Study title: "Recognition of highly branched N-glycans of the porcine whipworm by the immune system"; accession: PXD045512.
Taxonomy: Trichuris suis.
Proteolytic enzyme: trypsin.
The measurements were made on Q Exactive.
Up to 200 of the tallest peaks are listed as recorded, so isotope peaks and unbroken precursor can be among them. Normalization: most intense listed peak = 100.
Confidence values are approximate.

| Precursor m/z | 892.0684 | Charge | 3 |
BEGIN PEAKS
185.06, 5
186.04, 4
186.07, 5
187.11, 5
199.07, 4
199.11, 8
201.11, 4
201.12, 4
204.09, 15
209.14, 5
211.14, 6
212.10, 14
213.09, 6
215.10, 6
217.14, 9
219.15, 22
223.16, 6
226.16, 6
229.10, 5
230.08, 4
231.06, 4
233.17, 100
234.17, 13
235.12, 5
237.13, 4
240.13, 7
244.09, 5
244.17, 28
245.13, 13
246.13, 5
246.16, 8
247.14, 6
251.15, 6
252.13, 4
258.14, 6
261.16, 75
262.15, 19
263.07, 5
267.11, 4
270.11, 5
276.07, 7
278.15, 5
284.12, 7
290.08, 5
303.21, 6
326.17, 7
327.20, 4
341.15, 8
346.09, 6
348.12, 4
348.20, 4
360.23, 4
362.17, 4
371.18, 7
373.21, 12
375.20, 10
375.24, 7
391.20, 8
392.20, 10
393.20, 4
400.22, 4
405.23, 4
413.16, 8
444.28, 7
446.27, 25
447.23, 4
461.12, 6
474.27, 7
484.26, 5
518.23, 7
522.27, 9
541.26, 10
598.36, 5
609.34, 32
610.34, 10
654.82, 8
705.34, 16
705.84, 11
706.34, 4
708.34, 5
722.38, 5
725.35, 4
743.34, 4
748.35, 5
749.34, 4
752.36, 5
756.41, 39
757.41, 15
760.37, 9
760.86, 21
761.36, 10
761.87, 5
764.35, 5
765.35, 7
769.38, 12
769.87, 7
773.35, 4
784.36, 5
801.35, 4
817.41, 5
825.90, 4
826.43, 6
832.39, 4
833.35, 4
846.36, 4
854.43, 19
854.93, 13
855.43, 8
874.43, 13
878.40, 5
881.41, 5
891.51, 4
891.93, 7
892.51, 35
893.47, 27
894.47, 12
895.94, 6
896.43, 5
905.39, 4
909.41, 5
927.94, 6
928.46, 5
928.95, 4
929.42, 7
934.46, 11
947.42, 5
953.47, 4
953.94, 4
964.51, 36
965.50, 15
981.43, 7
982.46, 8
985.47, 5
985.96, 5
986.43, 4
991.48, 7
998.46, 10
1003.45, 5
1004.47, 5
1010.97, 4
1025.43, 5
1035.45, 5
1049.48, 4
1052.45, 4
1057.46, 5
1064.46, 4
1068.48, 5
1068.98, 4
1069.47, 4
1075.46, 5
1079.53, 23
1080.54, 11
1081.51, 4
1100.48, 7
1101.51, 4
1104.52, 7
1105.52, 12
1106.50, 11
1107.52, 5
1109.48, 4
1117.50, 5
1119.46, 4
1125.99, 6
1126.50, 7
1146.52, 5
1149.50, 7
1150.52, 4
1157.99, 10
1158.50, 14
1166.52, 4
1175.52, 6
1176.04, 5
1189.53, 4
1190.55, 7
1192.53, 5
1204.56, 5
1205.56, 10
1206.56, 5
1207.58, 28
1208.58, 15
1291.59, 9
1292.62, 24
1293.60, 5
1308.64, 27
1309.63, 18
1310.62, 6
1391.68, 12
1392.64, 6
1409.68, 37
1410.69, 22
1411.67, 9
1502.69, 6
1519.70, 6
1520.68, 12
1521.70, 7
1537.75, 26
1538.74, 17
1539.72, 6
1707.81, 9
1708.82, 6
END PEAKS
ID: LFVDDDDM(ox)GLQTTQDAHFYAISR [fairly confident]
Mods: oxidation on M8
Formula: C116H172N30O41S
Theoretical neutral mass: 2673.2017 Da
Share of listed intensity explained: 51%
Bond coverage: 19 of 22
Protein: Calreticulin (M513_04102, A0A085NG03)
Stretches of unproven order: L1-F2, S22-R23
Peak labels:
187.11: int. VD-CO
201.12: int. IS
215.10: int. VD
219.15: int. FV-CO
231.06: int. DD
233.17: a2
234.17: a2 M+1
244.09: int. QD
247.14: int. FV
261.16: b2
262.15: y2
263.07: int. DM(ox)
346.09: int. DDD
360.23: b3
362.17: int. FVD
375.24: y3
400.22: int. GLQT
446.27: y4
447.23: y7++
461.12: int. DDDD
609.34: y5
610.34: y5 M+1
654.82: y11++
705.34: y12++
705.84: y12++ M+1
756.41: y6
757.41: y6 M+1
760.37: y13-H2O++
760.86: y13-NH3++
761.36: y13-NH3++ M+1
769.38: y13++
817.41: y14-NH3++
825.90: y14++
854.43: y15++
854.93: y15++ M+1
855.43: y15++ M+2
927.94: y16++
964.51: y8
985.47: y17++
1068.48: y19-CH4SO++
1068.98: y19-CH4SO++ M+1
1079.53: y9
1080.54: y9 M+1
1100.48: y19++
1119.46: b10-H2O
1125.99: y20-CH4SO++
1126.50: y20-CH4SO++ M+1
1149.50: y20-NH3++
1157.99: y20++
1158.50: y20++ M+1
1190.55: y10-NH3
1207.58: y10
1208.58: y10 M+1
1291.59: y11-NH3
1308.64: y11
1309.63: y11 M+1
1391.68: y12-H2O
1392.64: y12-NH3
1409.68: y12
1410.69: y12 M+1
1519.70: y13-H2O
1537.75: y13
1538.74: y13 M+1
1707.81: y15
1708.82: y15 M+1